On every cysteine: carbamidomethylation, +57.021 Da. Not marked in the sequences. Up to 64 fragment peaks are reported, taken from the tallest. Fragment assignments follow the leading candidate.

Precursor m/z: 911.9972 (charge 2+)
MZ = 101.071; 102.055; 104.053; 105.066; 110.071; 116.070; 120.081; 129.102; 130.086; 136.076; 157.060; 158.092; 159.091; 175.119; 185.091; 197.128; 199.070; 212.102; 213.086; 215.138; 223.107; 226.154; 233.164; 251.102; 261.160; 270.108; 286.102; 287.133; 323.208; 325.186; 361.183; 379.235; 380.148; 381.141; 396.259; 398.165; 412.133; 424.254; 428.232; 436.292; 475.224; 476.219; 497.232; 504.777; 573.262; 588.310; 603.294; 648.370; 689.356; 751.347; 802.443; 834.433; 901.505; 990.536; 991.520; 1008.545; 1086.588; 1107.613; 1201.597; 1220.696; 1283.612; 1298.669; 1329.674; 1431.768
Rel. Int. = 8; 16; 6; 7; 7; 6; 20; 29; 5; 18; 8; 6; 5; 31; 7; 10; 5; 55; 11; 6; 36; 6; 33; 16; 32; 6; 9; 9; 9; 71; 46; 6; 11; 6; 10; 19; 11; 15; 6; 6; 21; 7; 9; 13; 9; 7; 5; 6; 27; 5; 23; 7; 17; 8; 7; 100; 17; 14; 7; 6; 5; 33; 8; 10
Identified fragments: {"imm. E": 102.055, "imm. M": 104.053, "imm. F": 120.081, "y1-17": 158.092, "y1": 175.119, "a2": 233.164, "b2": 261.160, "int(PDG)": 270.108, "y2-17": 287.133, "int(PPK)": 323.208, "int(PNL)": 325.186, "y3": 361.183, "int(PNLV)": 424.254, "int(PPKI)": 436.292, "y9^2+": 504.777, "y5": 573.262, "b5": 603.294, "int(PPKIPD)": 648.370, "y9-18": 990.536, "y9-17": 991.520, "y9": 1008.545, "y10": 1107.613, "y11": 1220.696}
Matches:
- LFMPNLVPPKIPDGER (prob. 0.99)
Modifications: none
Chemical formula: C84H135N21O22S
Share of listed intensity explained: 48%
Bond coverage: 7 of 15
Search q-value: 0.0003
Protein's organism: Mus musculus
Neutral mass: 1821.980 Da

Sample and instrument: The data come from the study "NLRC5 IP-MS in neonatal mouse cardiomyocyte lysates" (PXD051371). Species of origin: Mus musculus. The digest was prepared with trypsin. Precursors were fragmented using HCD; instrument: Q Exactive HF.